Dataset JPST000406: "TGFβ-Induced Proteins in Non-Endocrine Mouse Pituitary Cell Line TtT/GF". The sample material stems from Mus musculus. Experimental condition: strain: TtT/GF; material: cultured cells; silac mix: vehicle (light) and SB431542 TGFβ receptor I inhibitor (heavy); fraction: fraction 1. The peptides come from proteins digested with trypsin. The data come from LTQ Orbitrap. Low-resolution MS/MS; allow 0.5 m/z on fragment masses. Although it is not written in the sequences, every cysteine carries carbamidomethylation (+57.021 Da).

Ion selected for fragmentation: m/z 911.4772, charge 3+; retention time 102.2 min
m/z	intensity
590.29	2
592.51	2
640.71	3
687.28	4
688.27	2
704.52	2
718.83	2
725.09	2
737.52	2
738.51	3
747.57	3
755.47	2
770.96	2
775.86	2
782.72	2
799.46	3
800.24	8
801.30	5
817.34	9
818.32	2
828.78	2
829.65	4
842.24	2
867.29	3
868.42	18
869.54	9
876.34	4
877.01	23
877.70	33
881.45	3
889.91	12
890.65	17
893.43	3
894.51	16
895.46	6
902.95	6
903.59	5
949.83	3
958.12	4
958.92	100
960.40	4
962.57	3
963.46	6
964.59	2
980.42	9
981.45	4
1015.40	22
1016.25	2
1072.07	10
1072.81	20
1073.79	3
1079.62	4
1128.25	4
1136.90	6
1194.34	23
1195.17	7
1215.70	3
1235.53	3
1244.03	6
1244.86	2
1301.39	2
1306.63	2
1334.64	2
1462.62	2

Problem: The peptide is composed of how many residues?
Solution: A total of 24 residues.

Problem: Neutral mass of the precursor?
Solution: 2731.410 Da, found by subtracting 1.00728 from the m/z and multiplying the difference by 3.

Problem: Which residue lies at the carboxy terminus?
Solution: Arginine, symbol R.

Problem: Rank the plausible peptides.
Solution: MDVDENLYPDLLVGSLSDHIVLLR(+6.02) (confidence 99%)

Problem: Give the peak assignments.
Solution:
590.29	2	b5
592.51	2	none
640.71	3	none
687.28	4	none
688.27	2	none
704.52	2	none
718.83	2	none
725.09	2	none
737.52	2	none
738.51	3	none
747.57	3	none
755.47	2	none
770.96	2	none
775.86	2	none
782.72	2	none
799.46	3	b7-H2O
800.24	8	none
801.30	5	none
817.34	9	b7
818.32	2	b7 M+1
828.78	2	y15++
829.65	4	none
842.24	2	none
867.29	3	none
868.42	18	none
869.54	9	none
876.34	4	none
877.01	23	y16++
877.70	33	none
881.45	3	none
889.91	12	none
890.65	17	none
893.43	3	none
894.51	16	none
895.46	6	none
902.95	6	none
903.59	5	none
949.83	3	none
958.12	4	none
958.92	100	y17++ or y8
960.40	4	none
962.57	3	b8-H2O
963.46	6	none
964.59	2	none
980.42	9	b8 or b18-H2O++
981.45	4	none
1015.40	22	y18++
1016.25	2	none
1072.07	10	y19++ or y9
1072.81	20	none
1073.79	3	none
1079.62	4	none
1128.25	4	none
1136.90	6	y20++
1194.34	23	y21++
1195.17	7	none
1215.70	3	none
1235.53	3	none
1244.03	6	y22++
1244.86	2	none
1301.39	2	y23++
1306.63	2	none
1334.64	2	none
1462.62	2	none

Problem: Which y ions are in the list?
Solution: y15, y16, y18, y20, y21, y22 and y23.

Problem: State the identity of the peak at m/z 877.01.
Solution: The peak at m/z 877.01 belongs to y16++, i.e. the last 16 residues (PDLLVGSLSDHIVLLR), charge 2+.

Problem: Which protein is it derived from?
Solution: Integrin alpha-3 (Itga3, Q62470), residues 439 to 462.

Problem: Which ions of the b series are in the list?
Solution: b5 and b7.